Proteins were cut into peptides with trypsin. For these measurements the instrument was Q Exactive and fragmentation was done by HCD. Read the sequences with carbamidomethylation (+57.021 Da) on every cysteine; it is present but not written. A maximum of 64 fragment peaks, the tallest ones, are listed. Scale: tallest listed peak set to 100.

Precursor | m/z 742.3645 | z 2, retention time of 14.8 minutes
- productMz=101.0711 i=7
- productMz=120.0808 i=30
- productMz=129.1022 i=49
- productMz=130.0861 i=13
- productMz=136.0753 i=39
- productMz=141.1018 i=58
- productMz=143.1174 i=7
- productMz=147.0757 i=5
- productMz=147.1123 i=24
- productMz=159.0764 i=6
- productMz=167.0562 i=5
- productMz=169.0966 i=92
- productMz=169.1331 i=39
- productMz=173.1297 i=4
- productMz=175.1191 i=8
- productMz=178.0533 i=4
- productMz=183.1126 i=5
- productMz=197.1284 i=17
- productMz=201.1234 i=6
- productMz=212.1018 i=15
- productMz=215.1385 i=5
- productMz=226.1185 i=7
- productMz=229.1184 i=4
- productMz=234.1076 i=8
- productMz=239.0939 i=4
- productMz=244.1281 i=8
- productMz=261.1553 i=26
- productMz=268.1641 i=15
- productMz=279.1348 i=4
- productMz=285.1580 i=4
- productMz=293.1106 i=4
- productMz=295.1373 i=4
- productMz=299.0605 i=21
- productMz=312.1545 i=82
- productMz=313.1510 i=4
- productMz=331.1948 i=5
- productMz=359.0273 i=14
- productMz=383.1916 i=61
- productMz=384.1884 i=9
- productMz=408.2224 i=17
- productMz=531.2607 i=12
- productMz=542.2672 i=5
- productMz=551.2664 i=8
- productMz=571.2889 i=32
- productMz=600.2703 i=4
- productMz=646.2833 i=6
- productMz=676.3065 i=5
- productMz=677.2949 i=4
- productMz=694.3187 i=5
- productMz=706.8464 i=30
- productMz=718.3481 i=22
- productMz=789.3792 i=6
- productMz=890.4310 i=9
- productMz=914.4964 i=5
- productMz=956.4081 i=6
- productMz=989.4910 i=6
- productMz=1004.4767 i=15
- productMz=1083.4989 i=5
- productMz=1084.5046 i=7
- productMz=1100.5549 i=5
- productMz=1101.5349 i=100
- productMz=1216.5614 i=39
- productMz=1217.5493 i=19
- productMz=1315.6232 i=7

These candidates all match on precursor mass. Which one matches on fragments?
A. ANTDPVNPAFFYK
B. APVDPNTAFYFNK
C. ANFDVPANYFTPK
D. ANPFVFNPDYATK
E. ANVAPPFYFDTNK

Candidate B: APVDPNTAFYFNK.

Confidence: 99%
Explained peaks:
147.1123 y1
261.1553 y2
408.2224 y3
571.2889 y4
718.3481 y5
789.3792 y6
890.4310 y7
1004.4767 y8
1101.5349 y9
551.2664 y9(2+)
1216.5614 y10
1315.6232 y11
706.8464 y12(2+)
169.0966 b2
268.1641 b3
383.1916 b4
129.1022 y1-H2O
130.0861 y1-NH3
244.1281 y2-NH3
1084.5046 y9-NH3
542.2672 y9-H2O(2+)
600.2703 y10-NH3(2+)
141.1018 a2
169.1331 PV-CO internal
197.1284 PV internal
212.1018 PN internal
295.1373 PNT-H2O internal
312.1545 PVD internal
313.1510 PNT internal
384.1884 PNTA internal
694.3187 PNTAFY internal
120.0808 immonium F
136.0753 immonium Y